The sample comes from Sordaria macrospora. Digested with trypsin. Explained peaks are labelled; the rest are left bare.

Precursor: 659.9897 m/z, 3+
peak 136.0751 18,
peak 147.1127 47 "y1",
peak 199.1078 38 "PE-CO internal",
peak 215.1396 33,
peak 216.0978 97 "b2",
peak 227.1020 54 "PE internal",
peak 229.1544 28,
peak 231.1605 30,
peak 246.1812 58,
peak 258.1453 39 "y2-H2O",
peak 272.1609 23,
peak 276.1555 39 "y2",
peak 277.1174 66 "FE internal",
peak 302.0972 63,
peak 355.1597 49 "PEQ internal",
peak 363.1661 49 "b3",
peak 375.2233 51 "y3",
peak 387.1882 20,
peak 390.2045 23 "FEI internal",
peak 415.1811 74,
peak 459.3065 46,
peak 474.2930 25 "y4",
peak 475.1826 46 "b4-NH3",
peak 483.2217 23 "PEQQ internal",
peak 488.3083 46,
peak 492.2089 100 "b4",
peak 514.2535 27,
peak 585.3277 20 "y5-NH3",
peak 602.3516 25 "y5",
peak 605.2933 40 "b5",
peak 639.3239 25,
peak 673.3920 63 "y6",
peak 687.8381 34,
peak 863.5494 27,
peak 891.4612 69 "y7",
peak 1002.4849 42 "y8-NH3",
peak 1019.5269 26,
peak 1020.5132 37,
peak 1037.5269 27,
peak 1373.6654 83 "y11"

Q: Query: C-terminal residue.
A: Lysine (K)

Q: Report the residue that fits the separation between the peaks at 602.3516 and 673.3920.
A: The spacing of 71.0404 matches alanine (A), whose residue mass is 71.0371.

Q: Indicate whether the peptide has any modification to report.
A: Yes, list dioxidation on W10.

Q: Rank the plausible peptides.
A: TNFEIPEQQW[+31.9898]AQVVEK
Confidence in the match: 90%

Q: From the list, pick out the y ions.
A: y1, y2, y3, y4, y5, y6, y7 and y11.

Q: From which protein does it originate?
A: alcohol dehydrogenase (SMACR_02442, A0A8S8ZTK0), residues 2 to 17.